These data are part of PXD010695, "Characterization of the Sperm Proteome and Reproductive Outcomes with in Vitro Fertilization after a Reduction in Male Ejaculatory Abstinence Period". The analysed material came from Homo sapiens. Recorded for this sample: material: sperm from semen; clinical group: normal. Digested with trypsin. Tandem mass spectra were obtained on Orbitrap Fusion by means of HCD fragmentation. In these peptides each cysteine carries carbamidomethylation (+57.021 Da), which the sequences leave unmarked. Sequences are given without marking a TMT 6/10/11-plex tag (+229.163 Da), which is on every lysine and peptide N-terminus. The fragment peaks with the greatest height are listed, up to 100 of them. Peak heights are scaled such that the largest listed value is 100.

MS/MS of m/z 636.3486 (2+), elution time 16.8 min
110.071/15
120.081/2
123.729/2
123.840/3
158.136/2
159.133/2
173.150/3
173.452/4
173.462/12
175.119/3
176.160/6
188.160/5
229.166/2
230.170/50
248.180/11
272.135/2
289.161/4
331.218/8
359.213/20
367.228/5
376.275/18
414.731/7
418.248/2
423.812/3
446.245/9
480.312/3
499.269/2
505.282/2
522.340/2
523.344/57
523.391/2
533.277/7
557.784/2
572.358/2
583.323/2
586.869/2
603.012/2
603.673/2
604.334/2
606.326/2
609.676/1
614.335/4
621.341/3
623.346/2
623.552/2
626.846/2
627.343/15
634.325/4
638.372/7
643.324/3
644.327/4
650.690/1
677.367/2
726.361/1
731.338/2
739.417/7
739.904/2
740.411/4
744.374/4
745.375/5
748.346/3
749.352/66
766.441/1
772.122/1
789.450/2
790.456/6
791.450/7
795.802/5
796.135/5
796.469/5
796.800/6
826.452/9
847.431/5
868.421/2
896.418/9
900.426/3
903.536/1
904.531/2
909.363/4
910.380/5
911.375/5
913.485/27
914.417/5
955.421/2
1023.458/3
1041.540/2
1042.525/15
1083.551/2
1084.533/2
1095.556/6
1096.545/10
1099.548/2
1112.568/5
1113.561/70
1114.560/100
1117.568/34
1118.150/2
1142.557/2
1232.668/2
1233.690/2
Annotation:
376.275: y1 +K
523.344: y2 +F
638.372: y3 +D
739.417: y4 +T
826.452: y5 +S
913.485: y6 +S
359.213: b1 +E
446.245: b2 +S
533.277: b3 +S
634.325: b4 +T
749.352: b5 +D
896.418: b6 +F
621.341: y3-NH3
731.338: b5-H2O
331.218: a1
418.248: a2
505.282: a3
606.326: a4
868.421: a6
627.343: precursor-H2O^2
120.081: immonium F
230.170: cleaved tag
Sequence: ESSTDFK
Posterior probability: 0.99
Alternatives: none close
Modifications: only the fixed ones; Precursor mass error: +1.2 ppm; Share of listed intensity explained: 41%; Bond coverage: 6 of 6; Protein's organism: Homo sapiens; Residues whose order the peaks leave open: none